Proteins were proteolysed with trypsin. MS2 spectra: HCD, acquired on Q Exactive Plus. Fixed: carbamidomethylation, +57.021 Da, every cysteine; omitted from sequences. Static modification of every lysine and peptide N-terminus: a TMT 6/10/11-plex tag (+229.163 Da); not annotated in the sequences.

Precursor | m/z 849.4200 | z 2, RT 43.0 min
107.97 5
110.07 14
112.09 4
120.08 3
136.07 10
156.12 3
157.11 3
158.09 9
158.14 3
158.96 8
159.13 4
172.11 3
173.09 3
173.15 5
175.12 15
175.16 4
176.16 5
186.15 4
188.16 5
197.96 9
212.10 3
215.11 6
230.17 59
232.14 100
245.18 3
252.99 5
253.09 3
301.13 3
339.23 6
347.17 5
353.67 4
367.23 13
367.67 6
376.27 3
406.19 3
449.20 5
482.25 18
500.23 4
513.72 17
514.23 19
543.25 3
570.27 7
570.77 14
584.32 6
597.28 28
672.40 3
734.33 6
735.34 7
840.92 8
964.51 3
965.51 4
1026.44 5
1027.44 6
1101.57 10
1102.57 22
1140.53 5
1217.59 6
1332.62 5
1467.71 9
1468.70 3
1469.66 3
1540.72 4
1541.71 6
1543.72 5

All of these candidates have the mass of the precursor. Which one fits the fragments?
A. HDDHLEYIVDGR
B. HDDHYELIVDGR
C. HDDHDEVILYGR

Selected: B, HDDHYELIVDGR.

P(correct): 0.99
Marked peaks: {"immonium H": 110.07, "immonium R-17": 112.09, "immonium Y": 136.07, "y1-18": 157.11, "y1-17": 158.09, "y1": 175.12, "y2-17": 215.11, "cleaved tag": 230.17, "y2": 232.14, "int. DH": 253.09, "int. HY": 301.13, "a1": 339.23, "y3": 347.17, "b1": 367.23, "int. YEL": 406.19, "b2": 482.25, "b6^2": 513.72, "b6^2 isotope": 514.23, "int. HYEL": 543.25, "b7^2": 570.27, "b3": 597.28, "y6": 672.40, "b4": 734.33, "prec-17^2": 840.92, "y8": 964.51, "b6": 1026.44, "b6 isotope": 1027.44, "y9": 1101.57}